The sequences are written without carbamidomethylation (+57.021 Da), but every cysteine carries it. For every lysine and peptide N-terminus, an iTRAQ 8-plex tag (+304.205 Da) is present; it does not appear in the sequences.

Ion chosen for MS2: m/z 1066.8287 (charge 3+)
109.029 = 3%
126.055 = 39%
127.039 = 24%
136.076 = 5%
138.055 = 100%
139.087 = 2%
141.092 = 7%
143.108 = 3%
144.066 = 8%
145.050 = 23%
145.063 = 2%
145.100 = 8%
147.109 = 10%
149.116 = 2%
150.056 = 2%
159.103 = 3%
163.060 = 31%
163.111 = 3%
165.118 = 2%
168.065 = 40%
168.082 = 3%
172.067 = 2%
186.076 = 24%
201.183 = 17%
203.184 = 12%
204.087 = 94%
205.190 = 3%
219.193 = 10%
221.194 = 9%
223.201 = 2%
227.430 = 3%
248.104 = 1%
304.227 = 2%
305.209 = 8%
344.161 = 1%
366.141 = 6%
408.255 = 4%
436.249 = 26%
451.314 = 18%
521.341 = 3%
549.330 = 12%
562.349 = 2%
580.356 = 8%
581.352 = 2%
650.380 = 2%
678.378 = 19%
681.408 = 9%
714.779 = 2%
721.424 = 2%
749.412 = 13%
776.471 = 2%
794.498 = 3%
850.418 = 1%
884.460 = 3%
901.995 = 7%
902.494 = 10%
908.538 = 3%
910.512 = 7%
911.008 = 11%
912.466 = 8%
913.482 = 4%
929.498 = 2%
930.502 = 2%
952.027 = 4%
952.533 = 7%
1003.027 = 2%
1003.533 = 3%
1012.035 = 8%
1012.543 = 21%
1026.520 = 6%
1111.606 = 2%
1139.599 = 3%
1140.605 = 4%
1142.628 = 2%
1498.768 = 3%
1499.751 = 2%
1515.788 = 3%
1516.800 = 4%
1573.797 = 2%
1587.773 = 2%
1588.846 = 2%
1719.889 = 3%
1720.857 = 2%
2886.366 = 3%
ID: MLEAYN[+1378.4757]LTEK (confidence 90%)
Error: -3.9 ppm
Matched intensity: 58%
Cleavages seen: 9 of 9
Order taken from the database: none
Identified fragments: 451.31 y1 | 580.36 y2 | 681.41 y3 | 794.50 y4 | 908.54 y5 | 1142.63 y7 | 436.25 b1 | 549.33 b2 | 678.38 b3 | 749.41 b4 | 912.47 b5 | 1026.52 b6 | 1139.60 b7 | 562.35 y2-H2O | 776.47 y4-H2O | 408.26 a1 | 521.34 a2 | 650.38 a3 | 1111.61 a7 | 138.06 ox HexNAc fragment | 144.07 ox HexNAc fragment | 168.07 ox HexNAc-2H2O | 186.08 ox HexNAc-H2O | 204.09 ox HexNAc | 366.14 ox HexHexNAc | 910.51 Y0++ | 1012.04 Y1++ | 136.08 imm(Y) | 305.21 tag ion | 911.01 Y0++ isotope | 1140.61 b7 isotope

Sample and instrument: The analysed material came from Capra hircus. The sample: strain: Anhui white goat; material: ovary; itraq mix: prepubertal and pubertal ovaries. The digestion used trypsin. Acquired on Q Exactive HF.